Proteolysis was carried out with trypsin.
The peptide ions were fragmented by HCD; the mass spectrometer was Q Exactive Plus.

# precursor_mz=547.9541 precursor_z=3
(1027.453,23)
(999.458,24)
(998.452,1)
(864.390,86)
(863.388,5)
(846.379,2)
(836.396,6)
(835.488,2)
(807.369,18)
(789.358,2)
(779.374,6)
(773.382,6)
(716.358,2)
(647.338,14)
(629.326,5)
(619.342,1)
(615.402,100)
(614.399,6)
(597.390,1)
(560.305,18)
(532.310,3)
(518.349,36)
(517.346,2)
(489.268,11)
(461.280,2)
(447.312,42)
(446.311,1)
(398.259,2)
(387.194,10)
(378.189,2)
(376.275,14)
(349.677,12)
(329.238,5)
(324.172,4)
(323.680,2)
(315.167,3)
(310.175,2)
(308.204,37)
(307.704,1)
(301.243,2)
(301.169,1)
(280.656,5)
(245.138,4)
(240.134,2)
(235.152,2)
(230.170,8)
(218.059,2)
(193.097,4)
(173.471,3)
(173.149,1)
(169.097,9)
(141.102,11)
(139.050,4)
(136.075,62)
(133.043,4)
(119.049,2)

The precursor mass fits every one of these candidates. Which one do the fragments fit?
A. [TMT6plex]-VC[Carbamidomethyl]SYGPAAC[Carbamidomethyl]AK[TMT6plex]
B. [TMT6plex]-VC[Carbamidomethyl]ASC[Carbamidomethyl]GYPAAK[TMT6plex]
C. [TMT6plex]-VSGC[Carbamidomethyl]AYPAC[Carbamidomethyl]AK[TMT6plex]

B, which is [TMT6plex]-VC[Carbamidomethyl]ASC[Carbamidomethyl]GYPAAK[TMT6plex].

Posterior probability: 99%
Explained peaks:
133.043: Imm-C(cam)
136.075: Imm-Y
141.102: internal-PA-CO
169.097: internal-PA
218.059: internal-C[Carbamidomethyl]G
230.170: tag ion
240.134: internal-PAA
301.243: a1
308.204: y4²⁺
329.238: b1
376.275: y1
447.312: y2
489.268: b2
518.349: y3
532.310: a3
560.305: b3
597.390: y4-H2O
615.402: y4
619.342: a4
629.326: b4-H2O
647.338: b4
779.374: a5
789.358: b5-H2O
807.369: b5
835.488: y6
836.396: a6
846.379: b6-H2O
864.390: b6
999.458: a7
1027.453: b7